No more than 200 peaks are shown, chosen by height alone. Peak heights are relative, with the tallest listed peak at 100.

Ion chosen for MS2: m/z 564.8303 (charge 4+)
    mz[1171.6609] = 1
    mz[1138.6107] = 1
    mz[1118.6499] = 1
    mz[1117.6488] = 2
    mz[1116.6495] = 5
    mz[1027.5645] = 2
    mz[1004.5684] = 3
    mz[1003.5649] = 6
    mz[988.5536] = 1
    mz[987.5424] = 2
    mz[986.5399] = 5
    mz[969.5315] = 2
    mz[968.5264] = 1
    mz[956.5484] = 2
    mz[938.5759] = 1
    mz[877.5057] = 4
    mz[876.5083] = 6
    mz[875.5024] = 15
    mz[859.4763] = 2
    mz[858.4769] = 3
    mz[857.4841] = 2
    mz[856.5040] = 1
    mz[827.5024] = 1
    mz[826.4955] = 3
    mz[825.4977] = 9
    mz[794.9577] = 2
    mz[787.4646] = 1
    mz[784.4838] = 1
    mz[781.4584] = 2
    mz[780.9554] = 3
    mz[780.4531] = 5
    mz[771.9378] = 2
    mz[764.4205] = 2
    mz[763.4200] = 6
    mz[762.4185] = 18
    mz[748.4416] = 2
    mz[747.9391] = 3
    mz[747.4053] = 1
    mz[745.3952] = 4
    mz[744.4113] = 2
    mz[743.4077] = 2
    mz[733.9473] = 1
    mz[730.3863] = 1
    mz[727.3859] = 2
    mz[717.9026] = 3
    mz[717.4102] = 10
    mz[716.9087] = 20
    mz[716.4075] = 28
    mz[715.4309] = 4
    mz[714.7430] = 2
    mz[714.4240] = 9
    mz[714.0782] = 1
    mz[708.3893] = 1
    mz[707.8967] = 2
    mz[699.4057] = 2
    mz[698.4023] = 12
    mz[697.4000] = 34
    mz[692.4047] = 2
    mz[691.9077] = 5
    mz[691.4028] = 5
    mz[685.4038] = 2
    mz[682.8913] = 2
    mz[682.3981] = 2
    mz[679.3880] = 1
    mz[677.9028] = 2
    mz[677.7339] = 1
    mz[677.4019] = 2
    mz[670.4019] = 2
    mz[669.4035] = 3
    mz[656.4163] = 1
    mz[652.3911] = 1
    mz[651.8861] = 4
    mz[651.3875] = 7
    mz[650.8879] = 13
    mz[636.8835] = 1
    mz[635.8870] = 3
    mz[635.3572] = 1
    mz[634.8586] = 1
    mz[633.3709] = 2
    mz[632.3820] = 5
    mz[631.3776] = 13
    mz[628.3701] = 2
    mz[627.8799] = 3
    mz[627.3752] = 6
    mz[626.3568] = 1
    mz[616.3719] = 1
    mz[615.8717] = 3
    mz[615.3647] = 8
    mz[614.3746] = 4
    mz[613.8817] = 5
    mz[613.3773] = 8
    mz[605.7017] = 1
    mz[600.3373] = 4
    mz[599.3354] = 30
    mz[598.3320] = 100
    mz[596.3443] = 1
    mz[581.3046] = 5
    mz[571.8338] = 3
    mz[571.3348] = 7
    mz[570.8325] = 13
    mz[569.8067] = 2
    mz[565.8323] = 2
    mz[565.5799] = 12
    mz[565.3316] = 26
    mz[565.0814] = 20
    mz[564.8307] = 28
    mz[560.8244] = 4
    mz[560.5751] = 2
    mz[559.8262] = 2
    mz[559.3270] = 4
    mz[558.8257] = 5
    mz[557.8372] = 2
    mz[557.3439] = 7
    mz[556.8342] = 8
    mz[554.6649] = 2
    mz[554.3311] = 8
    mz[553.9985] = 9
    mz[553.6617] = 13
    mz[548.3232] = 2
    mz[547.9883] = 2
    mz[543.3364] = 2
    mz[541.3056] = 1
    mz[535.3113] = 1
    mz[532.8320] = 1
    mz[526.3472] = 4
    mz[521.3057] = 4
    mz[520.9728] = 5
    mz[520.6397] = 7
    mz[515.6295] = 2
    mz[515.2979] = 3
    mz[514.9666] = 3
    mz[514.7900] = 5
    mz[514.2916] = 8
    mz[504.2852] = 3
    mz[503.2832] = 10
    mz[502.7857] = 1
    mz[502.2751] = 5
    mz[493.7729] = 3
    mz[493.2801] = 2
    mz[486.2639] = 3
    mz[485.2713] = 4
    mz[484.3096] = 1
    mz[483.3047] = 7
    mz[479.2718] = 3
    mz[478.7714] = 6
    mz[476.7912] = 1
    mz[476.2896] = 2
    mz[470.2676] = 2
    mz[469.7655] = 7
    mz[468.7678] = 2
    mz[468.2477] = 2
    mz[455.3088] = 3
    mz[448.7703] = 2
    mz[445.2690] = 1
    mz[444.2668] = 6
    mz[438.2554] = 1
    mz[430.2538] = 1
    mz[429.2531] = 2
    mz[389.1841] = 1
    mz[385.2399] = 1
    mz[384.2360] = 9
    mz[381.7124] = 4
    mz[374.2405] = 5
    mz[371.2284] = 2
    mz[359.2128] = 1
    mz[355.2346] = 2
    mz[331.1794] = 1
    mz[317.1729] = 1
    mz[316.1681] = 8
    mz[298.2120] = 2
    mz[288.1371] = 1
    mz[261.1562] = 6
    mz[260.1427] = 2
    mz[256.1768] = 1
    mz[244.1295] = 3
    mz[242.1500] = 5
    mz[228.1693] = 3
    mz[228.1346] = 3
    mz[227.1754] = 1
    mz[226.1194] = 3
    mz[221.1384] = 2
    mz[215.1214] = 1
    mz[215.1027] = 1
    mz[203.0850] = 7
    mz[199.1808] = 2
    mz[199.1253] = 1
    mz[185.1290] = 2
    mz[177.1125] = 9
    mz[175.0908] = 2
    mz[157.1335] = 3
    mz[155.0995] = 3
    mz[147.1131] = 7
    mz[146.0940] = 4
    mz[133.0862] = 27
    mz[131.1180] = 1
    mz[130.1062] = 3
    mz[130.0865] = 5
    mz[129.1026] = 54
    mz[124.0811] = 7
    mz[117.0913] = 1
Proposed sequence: RVQVDVKMAILQIMKELNK (almost certain)
Mods: none
Formula: C99H178N28O27S2
Precursor error: +2.8 ppm
Protein: Transcription intermediary factor 1-beta (TRIM28, Q13263)
Residues: 290-308
Taxon: Homo sapiens
Neutral mass: 2255.292 Da
Peaks accounted for:
* 147.1131 = y1+
* 261.1562 = y2+
* 374.2405 = y3+
* 503.2832 = y4+
* 631.3776 = y5+
* 762.4185 = y6+
* 381.7124 = y6++
* 875.5024 = y7+
* 438.2554 = y7++
* 1003.5649 = y8+
* 1116.6495 = y9+
* 558.8257 = y9++
* 615.3647 = y10++
* 650.8879 = y11++
* 716.4075 = y12++
* 780.4531 = y13++
* 520.6397 = y13+++
* 553.6617 = y14+++
* 256.1768 = b2+
* 384.2360 = b3+
* 483.3047 = b4+
* 598.3320 = b5+
* 697.4000 = b6+
* 825.4977 = b7+
* 478.7714 = b8++
* 1027.5645 = b9+
* 514.2916 = b9++
* 570.8325 = b10++
* 627.3752 = b11++
* 691.4028 = b12++
* 747.9391 = b13++
* 129.1026 = y1-H2O+
* 130.0865 = y1-NH3+
* 244.1295 = y2-NH3+
* 485.2713 = y4-H2O+
* 744.4113 = y6-H2O+
* 745.3952 = y6-NH3+
* 858.4769 = y7-NH3+
* 429.2531 = y7-H2O++
* 986.5399 = y8-NH3+
* 493.2801 = y8-H2O++
* 493.7729 = y8-NH3++
* 707.8967 = y12-NH3++
* 771.9378 = y13-NH3++
* 581.3046 = b5-NH3+
* 679.3880 = b6-H2O+
* 469.7655 = b8-H2O++
* 682.3981 = b12-H2O++
* 682.8913 = b12-NH3++
* 455.3088 = a4+
* 669.4035 = a6+
* 560.5751 = p-NH3++++
* 564.8307 = p++++
* 157.1335 = int. AI-CO
* 175.0908 = int. MA-CO
* 185.1290 = int. AI
* 199.1808 = int. IL-CO
* 203.0850 = int. MA
* 215.1027 = int. VD
* 227.1754 = int. IL
* 228.1346 = int. VQ
* 228.1693 = int. VK
* 242.1500 = int. LQ
* 260.1427 = int. KM
* 298.2120 = int. AIL
* 316.1681 = int. MAI
* 331.1794 = int. KMA
* 355.2346 = int. ILQ
* 359.2128 = int. VKM
* 371.2284 = int. KEL
* 389.1841 = int. MKE
* 444.2668 = int. KMAI
* 130.1062 = y1-H2O+ 13C
* 317.1729 = int. MAI 13C
* 385.2399 = b3+ 13C
* 445.2690 = int. KMAI 13C
* 470.2676 = b8-H2O++ 13C
* 479.2718 = b8++ 13C
* 484.3096 = b4+ 13C
* 504.2852 = y4+ 13C
* 514.7900 = b9++ 13C
* 520.9728 = y13+++ 13C
* 521.3057 = y13+++ 13C2
* 553.9985 = y14+++ 13C
* 554.3311 = y14+++ 13C2
* 554.6649 = y14+++ 13C3
* 559.3270 = y9++ 13C
* 559.8262 = y9++ 13C2
* 560.8244 = p-NH3++++ 13C
* 565.0814 = p++++ 13C
* 565.3316 = p++++ 13C2
* 565.5799 = p++++ 13C3
* 571.3348 = b10++ 13C
* 571.8338 = b10++ 13C2
* 599.3354 = b5+ 13C
* 600.3373 = b5+ 13C2
* 615.8717 = y10++ 13C
* 616.3719 = y10++ 13C2
* 627.8799 = b11++ 13C
* 632.3820 = y5+ 13C
* 651.3875 = y11++ 13C
* 651.8861 = y11++ 13C2
* 652.3911 = y11++ 13C3
* 670.4019 = a6+ 13C
* 691.9077 = b12++ 13C
* 692.4047 = b12++ 13C2
* 698.4023 = b6+ 13C
* 699.4057 = b6+ 13C2
* 716.9087 = y12++ 13C
* 717.4102 = y12++ 13C2
* 748.4416 = b13++ 13C
* 763.4200 = y6+ 13C
* 764.4205 = y6+ 13C2
* 780.9554 = y13++ 13C
* 781.4584 = y13++ 13C2
* 826.4955 = b7+ 13C
* 827.5024 = b7+ 13C2
* 859.4763 = y7-NH3+ 13C
* 876.5083 = y7+ 13C
* 877.5057 = y7+ 13C2
* 987.5424 = y8-NH3+ 13C
* 988.5536 = y8-NH3+ 13C2
* 1004.5684 = y8+ 13C
* 1117.6488 = y9+ 13C
* 1118.6499 = y9+ 13C2

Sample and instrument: The sample material stems from Homo sapiens. Digested with trypsin. For these spectra the fragmentation method was HCD.